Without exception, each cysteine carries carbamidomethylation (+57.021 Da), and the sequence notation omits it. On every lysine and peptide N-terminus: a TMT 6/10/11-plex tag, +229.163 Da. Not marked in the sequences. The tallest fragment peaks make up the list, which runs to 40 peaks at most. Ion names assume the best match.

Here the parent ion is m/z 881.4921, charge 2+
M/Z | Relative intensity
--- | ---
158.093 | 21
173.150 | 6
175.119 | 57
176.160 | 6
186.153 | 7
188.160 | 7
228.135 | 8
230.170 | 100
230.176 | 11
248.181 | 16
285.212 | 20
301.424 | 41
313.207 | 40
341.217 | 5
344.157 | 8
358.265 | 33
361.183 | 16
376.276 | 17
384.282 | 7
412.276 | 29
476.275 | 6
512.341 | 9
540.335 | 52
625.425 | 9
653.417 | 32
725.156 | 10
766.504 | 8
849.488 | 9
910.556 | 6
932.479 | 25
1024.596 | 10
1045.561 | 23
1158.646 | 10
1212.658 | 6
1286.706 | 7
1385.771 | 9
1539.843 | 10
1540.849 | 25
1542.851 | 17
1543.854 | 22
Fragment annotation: 158.093 y(1)-17, 175.119 y(1), 230.170 tag ion, 341.217 internal VQL, 344.157 y(3)-17, 361.183 y(3), 412.276 b(2)-64, 476.275 b(2), 540.335 b(3)-64, 653.417 b(4)-64, 766.504 b(5)-64, 849.488 precursor-64^2, 910.556 b(7)-64, 932.479 y(9), 1024.596 b(8)-64, 1045.561 y(10), 1158.646 y(11), 1286.706 y(12), 1385.771 y(13)
Proposed sequence: M(+15.99)VQLLGSNLSLGER
Assignment confidence: 0.99
Close rivals: none
Modified residues: oxidation on M1
Calculated monoisotopic mass: 1760.9658 Da
Bond coverage: 7 of 13
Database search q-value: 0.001
Protein match: HEAT repeat-containing protein 1 (Heatr1, G3X9B1)
Location: 664-677
Species: Mus musculus
Observed mass: 1760.970 Da
Order not fixed by the main ion series: G6-L11, G12-E13

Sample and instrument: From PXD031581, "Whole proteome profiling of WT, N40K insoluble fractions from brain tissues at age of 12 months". Sample species: Mus musculus. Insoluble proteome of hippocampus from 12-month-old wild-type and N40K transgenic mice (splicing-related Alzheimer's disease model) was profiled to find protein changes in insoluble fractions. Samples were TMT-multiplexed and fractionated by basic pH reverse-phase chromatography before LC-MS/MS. Experimental condition: run type: fraction series; material: hippocampus; time: 12 months of age; extract: RIPA-insoluble fraction (8 M urea, 2% SDS); tmt mix: wild type and N40K transgenic; fraction: 33. Proteolysis: trypsin. The spectra come from Q Exactive HF, and fragmentation was by HCD.